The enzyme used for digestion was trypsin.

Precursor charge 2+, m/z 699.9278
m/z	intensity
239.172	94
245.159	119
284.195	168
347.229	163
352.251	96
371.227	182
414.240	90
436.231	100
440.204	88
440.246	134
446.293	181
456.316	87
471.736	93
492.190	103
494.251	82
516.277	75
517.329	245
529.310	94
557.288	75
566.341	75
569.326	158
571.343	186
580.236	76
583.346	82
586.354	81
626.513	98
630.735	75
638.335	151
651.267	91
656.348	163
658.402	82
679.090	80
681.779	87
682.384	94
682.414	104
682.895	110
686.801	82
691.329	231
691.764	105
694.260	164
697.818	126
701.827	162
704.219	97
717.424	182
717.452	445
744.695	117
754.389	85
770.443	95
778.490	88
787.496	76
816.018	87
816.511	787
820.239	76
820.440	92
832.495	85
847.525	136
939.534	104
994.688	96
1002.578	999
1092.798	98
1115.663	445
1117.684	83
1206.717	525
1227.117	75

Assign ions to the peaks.
347.229: y3, 446.293: y4, 517.329: y5, 717.452: y7, 816.511: y8, 1002.578: y10, 1115.663: y11, 284.195: b3, 583.346: b6, 682.414: b7, 586.354: y6-H2O, 371.227: VLSA internal

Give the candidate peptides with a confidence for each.
GLLIGEVLSAVLSK (0.99)

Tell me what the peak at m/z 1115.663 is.
That peak, m/z 1115.663, is y11: the last 11 residues (IGEVLSAVLSK), charge 1+.

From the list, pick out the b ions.
b3, b6 and b7.

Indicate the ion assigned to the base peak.
That peak, m/z 1002.578, is y10: the last 10 residues (GEVLSAVLSK), charge 1+.